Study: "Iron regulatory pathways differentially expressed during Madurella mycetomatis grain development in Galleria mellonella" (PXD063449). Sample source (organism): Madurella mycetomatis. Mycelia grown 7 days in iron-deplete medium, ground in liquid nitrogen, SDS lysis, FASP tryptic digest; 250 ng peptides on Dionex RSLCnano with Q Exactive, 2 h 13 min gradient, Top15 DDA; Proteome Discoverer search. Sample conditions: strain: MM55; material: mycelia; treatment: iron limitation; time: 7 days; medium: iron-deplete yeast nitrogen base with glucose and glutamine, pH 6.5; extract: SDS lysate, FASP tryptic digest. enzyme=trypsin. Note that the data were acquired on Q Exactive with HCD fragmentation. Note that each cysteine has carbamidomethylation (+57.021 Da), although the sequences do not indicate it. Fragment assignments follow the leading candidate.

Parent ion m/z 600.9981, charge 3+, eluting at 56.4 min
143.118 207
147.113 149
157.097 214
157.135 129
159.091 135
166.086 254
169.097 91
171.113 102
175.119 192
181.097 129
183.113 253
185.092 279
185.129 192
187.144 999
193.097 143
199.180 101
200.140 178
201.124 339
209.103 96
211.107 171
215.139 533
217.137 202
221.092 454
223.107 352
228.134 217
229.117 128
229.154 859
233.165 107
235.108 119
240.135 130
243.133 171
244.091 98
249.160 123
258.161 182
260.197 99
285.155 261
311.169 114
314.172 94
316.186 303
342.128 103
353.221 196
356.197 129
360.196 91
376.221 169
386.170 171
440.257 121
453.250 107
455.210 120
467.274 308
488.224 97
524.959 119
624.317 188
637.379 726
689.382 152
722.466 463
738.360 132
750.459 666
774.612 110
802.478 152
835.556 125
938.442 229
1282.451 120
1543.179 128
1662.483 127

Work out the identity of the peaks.
m/z 147.11: y1
m/z 260.20: y2
m/z 624.32: y5
m/z 738.36: y6
m/z 938.44: y8
m/z 467.27: b4
m/z 637.38: b6
m/z 750.46: b7
m/z 722.47: a7

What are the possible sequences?
RVPNLGLIAENGCFLK
Conf.: confident

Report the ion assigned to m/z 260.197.
The signal at m/z 260.197 corresponds to y2, namely the last 2 residues (LK), charge 1+.